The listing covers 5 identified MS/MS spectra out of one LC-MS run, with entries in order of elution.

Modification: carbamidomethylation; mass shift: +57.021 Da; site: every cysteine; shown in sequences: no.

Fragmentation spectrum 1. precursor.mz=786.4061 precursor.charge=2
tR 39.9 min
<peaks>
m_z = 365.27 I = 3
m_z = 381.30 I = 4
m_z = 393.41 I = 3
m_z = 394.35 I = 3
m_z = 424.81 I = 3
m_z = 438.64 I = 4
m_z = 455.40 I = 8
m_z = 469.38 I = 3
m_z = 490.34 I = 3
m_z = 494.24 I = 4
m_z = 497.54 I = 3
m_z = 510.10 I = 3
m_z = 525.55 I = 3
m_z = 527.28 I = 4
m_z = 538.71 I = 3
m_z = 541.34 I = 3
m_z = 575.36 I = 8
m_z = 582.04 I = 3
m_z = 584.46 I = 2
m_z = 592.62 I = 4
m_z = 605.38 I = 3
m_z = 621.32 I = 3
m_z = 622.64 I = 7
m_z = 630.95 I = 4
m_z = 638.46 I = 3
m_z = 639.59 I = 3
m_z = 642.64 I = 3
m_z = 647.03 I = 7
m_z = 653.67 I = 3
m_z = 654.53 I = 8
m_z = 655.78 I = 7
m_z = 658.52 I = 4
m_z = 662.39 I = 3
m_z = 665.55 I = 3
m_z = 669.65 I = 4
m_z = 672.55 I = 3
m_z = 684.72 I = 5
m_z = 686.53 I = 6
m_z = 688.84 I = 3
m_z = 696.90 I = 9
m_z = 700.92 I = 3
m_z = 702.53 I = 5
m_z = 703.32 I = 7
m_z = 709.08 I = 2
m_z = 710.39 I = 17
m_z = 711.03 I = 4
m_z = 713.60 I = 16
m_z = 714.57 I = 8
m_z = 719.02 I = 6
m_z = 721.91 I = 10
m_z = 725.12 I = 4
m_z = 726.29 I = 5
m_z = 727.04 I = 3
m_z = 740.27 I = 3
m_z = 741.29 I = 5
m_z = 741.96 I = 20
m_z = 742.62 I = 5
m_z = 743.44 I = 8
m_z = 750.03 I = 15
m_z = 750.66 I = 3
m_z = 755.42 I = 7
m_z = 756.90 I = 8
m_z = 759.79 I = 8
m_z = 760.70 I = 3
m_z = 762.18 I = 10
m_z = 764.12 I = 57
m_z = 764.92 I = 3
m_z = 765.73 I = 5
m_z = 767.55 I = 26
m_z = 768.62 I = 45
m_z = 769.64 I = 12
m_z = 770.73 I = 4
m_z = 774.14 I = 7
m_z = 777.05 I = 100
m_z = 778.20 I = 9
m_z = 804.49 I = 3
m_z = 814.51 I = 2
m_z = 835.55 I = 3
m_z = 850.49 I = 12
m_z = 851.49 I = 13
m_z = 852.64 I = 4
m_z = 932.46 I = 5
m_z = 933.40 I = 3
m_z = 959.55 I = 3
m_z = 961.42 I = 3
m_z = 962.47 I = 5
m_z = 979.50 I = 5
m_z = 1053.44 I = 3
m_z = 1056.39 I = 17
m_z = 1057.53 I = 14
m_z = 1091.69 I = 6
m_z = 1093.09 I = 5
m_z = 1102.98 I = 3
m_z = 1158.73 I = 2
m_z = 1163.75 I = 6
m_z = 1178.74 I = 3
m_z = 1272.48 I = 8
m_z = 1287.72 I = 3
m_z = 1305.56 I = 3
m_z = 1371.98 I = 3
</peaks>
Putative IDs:
1. YTGASLQGATQLNNK(+6) - 0.99
Ion assignments: 365.27 (a4); 381.30 (y3); 494.24 (y4); 575.36 (b6-18); 605.38 (y5-17); 703.32 (b7-18); 777.05 (prec-18^2+); 851.49 (y8); 852.64 (y8 M+1); 932.46 (b10-18); 962.47 (y9-17); 979.50 (y9); 1287.72 (b13-18); 1305.56 (b13)

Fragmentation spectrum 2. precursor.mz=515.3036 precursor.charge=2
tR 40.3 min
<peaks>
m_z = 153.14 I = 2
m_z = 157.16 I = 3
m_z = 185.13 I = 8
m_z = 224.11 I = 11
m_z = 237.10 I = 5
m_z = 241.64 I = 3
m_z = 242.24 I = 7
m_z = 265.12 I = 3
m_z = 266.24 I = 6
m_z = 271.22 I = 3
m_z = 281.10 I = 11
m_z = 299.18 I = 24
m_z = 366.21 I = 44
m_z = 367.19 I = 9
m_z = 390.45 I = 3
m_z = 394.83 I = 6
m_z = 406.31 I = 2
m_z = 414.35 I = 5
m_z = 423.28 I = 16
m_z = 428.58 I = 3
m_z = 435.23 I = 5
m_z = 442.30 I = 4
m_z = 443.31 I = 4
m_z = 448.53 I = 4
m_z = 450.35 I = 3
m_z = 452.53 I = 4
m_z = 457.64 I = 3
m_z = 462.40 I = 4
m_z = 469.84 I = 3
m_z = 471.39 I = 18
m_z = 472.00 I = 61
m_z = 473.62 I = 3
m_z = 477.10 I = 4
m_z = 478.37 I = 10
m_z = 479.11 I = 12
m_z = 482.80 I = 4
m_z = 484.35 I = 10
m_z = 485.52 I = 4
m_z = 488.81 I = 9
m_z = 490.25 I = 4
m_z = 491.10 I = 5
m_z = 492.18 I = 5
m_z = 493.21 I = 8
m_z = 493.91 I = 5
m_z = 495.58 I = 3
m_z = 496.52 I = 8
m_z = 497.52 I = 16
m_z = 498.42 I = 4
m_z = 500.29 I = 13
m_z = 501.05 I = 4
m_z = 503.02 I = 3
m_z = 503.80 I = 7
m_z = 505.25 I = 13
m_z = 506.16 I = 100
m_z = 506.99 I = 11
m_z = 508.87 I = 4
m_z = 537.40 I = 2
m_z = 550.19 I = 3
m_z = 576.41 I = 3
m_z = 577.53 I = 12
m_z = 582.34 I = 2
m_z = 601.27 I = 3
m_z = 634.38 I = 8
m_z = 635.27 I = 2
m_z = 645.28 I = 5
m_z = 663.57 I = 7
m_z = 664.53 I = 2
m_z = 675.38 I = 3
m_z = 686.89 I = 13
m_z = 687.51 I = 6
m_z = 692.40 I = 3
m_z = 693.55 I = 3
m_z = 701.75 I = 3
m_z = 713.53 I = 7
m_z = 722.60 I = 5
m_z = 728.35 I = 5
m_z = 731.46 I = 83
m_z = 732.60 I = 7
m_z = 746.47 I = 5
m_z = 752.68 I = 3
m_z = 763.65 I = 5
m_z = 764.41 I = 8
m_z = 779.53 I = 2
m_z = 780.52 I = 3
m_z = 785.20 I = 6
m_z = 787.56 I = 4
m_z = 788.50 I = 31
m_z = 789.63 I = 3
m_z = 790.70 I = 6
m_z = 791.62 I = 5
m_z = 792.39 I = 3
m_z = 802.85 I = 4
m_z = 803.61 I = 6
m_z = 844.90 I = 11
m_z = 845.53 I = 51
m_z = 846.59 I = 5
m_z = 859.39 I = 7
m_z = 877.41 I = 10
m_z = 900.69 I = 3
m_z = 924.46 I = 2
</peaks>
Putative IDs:
1. SPGGPGPLTLK(+6) - 0.99
Ion assignments: 153.14 (y1); 157.16 (a2); 185.13 (b2); 224.11 (b3-18); 266.24 (y2); 271.22 (a4); 281.10 (b4-18); 299.18 (b4); 366.21 (y7^2+); 423.28 (y9^2+); 435.23 (b6-18); 472.00 (y10^2+); 506.16 (prec-18^2+); 550.19 (b7); 577.53 (y5); 634.38 (y6); 635.27 (y6 M+1); 731.46 (y7); 732.60 (y7 M+1); 746.47 (b9-18); 764.41 (b9); 788.50 (y8); 789.63 (y8 M+1); 845.53 (y9); 846.59 (y9 M+1); 877.41 (b10)

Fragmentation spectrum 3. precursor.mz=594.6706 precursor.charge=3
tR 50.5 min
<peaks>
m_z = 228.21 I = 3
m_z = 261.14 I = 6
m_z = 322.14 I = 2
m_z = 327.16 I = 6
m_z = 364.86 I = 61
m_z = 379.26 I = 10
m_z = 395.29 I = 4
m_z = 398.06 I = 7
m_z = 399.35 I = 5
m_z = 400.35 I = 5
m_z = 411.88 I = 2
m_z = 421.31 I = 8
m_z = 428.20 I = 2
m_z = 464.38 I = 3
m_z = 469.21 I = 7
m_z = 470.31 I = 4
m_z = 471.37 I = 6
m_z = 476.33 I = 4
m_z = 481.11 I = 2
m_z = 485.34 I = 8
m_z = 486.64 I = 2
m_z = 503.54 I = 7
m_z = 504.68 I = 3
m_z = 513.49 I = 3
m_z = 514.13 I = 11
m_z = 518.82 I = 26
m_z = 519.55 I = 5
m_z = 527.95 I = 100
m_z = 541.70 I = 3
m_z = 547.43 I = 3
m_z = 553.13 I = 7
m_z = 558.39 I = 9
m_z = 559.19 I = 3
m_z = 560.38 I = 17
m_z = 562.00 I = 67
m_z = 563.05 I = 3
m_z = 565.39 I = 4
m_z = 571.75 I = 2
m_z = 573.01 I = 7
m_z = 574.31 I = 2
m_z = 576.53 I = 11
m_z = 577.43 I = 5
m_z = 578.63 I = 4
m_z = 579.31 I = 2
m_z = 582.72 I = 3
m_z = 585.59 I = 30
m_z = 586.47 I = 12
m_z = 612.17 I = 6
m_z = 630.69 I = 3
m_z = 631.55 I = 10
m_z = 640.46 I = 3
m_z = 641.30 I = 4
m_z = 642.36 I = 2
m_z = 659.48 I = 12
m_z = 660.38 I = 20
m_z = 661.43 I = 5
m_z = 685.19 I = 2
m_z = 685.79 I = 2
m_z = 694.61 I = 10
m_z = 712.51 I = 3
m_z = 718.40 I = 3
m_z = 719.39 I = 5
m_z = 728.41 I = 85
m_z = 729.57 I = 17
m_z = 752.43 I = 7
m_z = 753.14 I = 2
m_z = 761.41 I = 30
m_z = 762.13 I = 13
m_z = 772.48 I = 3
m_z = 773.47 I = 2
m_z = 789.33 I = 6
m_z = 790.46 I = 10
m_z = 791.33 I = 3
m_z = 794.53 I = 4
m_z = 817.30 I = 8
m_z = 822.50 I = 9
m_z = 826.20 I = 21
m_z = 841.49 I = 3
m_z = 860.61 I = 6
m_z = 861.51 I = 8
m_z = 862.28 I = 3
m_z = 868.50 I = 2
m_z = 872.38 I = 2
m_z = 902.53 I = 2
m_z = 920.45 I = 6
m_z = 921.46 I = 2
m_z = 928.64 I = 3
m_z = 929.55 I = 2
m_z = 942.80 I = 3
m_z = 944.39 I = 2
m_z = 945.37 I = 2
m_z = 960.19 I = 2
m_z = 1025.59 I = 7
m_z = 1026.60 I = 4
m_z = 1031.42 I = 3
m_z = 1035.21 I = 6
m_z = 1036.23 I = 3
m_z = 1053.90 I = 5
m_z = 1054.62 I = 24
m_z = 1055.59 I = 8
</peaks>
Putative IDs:
1. MEK(+6)PPAPPSLPAGPPGVK(+6) - 0.99
Ion assignments: 261.14 (b2); 364.86 (y8^2+); 379.26 (b7^2+); 395.29 (b3); 421.31 (y9^2+); 518.82 (b10-18^2+); 527.95 (b10^2+); 560.38 (y6); 562.00 (y12^2+); 576.53 (b11^2+); 631.55 (y7 or b13-18^2+); 660.38 (b6); 661.43 (b6 M+1); 694.61 (y15^2+); 728.41 (y8); 729.57 (y8 M+1); 761.41 (y16^2+); 826.20 (y17^2+); 841.49 (y9); 928.64 (y10); 1025.59 (y11); 1026.60 (y11 M+1); 1054.62 (b10); 1055.59 (b10 M+1)

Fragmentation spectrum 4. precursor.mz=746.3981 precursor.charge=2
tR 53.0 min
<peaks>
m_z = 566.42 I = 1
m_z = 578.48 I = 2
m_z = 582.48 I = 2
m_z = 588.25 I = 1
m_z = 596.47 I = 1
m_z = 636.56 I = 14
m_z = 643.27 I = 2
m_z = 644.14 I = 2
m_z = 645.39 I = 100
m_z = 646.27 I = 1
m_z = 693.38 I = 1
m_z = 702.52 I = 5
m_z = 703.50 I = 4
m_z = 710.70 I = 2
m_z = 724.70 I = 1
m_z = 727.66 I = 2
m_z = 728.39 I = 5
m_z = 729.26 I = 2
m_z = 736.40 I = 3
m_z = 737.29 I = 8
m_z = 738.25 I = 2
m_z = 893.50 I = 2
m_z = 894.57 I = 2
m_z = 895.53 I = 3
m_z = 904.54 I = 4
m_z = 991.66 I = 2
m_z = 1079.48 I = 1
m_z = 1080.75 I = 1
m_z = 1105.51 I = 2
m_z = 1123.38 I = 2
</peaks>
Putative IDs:
1. AMPSNSPVAALAATGK(+6) - 0.90
Ion assignments: 636.56 (y14-18^2+); 645.39 (y14^2+); 737.29 (prec-18^2+); 904.54 (y10)

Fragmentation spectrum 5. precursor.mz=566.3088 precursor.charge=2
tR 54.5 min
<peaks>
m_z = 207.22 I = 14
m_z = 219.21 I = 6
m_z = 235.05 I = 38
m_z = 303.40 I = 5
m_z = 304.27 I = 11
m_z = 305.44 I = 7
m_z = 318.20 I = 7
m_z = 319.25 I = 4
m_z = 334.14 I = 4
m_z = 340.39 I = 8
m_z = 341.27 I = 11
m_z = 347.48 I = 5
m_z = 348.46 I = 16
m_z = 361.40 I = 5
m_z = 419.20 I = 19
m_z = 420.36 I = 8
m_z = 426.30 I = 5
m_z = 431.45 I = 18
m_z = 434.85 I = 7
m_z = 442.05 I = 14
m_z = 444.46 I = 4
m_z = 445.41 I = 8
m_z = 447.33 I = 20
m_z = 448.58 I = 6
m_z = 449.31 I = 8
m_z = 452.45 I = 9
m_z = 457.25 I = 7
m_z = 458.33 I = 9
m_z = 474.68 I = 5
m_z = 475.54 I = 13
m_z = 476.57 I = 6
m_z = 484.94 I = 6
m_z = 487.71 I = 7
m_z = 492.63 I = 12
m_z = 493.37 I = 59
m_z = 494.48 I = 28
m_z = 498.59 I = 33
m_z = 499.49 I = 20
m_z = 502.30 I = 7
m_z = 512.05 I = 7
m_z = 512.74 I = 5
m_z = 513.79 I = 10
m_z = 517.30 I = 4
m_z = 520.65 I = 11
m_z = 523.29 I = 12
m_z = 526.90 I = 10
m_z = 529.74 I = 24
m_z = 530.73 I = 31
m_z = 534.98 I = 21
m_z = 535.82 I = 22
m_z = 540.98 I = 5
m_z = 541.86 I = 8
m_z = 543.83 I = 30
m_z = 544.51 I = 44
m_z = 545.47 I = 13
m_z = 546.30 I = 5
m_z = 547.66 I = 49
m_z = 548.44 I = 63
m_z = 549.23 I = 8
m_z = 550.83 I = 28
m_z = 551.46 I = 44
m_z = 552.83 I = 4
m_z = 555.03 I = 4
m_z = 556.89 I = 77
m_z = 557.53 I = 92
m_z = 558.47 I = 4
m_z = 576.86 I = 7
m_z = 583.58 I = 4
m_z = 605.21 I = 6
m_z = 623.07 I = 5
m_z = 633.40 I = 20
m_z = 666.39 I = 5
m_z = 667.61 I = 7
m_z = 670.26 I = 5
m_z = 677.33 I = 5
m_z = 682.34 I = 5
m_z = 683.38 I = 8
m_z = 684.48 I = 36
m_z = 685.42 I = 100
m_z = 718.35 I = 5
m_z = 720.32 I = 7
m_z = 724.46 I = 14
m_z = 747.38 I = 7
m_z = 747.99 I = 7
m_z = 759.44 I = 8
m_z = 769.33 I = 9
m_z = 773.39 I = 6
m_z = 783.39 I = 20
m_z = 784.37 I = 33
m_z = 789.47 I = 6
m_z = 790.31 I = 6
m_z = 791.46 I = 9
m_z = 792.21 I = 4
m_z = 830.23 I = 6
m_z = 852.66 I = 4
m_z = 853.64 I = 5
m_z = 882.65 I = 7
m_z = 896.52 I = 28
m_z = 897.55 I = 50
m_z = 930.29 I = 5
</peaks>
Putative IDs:
1. YALVWGTSTK(+6) - 0.99
Ion assignments: 207.22 (a2); 235.05 (b2); 341.27 (y3); 447.33 (b4); 557.53 (prec-18^2+); 633.40 (b5); 685.42 (y6); 773.39 (b7-18); 784.37 (y7); 791.46 (b7); 897.55 (y8)

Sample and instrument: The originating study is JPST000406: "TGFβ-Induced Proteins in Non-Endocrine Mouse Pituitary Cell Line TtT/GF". Sample from Mus musculus. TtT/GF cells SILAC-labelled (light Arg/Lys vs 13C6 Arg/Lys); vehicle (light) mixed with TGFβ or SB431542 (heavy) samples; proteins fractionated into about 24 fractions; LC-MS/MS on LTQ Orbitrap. The proteins underwent trypsin digestion. The mass spectrometer was LTQ Orbitrap. Expect fragment mass errors of up to 0.5 m/z.